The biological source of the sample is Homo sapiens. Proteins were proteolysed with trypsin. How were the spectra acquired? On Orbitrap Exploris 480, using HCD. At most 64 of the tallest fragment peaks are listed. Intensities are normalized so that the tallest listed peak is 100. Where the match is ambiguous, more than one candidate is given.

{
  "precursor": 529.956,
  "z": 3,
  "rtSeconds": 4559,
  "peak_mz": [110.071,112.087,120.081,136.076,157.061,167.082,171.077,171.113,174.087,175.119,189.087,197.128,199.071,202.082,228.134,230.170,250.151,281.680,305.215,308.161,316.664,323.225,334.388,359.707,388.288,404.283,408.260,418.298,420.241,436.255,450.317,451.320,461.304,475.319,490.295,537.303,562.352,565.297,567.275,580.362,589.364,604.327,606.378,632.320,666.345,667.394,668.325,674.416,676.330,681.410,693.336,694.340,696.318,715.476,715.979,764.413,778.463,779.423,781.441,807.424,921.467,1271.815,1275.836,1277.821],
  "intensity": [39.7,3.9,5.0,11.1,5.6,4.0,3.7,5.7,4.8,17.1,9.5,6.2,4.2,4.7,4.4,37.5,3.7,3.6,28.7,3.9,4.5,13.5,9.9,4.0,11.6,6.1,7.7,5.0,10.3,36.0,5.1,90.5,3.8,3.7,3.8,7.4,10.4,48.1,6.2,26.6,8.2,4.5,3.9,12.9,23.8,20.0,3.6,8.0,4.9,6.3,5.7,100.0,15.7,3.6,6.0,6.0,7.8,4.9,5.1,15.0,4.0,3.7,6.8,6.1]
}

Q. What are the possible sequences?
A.
1) [TMTpro]-MEELNSEK[TMTpro]	99%

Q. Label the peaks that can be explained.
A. [(694.340, "b3"), (451.320, "y1"), (565.297, "b2"), (436.255, "b1"), (305.215, "cleaved tag"), (580.362, "y2"), (666.345, "a3"), (667.394, "y3"), (807.424, "b4"), (562.352, "y2-H2O"), (408.260, "a1"), (537.303, "a2"), (764.413, "y4-NH3"), (781.441, "y4"), (676.330, "b3-H2O"), (174.087, "internal NS-CO"), (202.082, "internal NS"), (228.134, "internal LN"), (921.467, "b5"), (281.680, "y2-H2O^2")]

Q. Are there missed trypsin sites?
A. None.